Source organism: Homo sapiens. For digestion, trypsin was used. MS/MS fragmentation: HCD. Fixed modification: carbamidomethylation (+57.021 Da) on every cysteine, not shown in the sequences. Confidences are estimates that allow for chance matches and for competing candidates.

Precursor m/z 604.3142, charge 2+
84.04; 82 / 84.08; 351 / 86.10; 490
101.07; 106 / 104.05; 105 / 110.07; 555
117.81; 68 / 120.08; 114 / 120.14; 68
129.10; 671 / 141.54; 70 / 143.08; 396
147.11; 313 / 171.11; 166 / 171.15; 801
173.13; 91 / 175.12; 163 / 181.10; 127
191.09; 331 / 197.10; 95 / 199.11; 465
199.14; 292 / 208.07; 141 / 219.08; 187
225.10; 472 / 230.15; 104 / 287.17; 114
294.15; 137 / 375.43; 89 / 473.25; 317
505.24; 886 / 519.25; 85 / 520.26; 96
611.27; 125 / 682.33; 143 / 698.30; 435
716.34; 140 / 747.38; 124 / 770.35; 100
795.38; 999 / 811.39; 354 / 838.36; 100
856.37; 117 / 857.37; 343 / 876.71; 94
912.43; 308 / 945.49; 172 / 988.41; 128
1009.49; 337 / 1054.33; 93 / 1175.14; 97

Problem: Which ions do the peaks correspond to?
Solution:
m/z 147.11: y1
m/z 294.15: y2
m/z 611.27: y5
m/z 698.30: y6
m/z 811.39: y7
m/z 912.43: y8
m/z 1009.49: y9
m/z 505.24: y9 2+
m/z 199.14: b2
m/z 129.10: y1-H2O
m/z 230.15: y2-CH4SO
m/z 747.38: y7-CH4SO
m/z 945.49: y9-CH4SO
m/z 473.25: y9-CH4SO 2+
m/z 171.15: a2
m/z 84.08: immonium K-NH3
m/z 86.10: immonium L/I
m/z 104.05: immonium M

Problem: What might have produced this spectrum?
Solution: VVPTLSTTDM(ox)K
Confidence: 0.99

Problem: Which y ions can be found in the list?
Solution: y1, y2, y5, y6, y7, y8 and y9.

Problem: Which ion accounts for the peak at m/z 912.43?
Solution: At m/z 912.43: y8, corresponding to the last 8 residues (TLSTTDMK), charge 1+.

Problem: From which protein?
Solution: Nuclear factor related to kappa-B-binding protein (NFRKB, Q6P4R8), residues 235 to 245.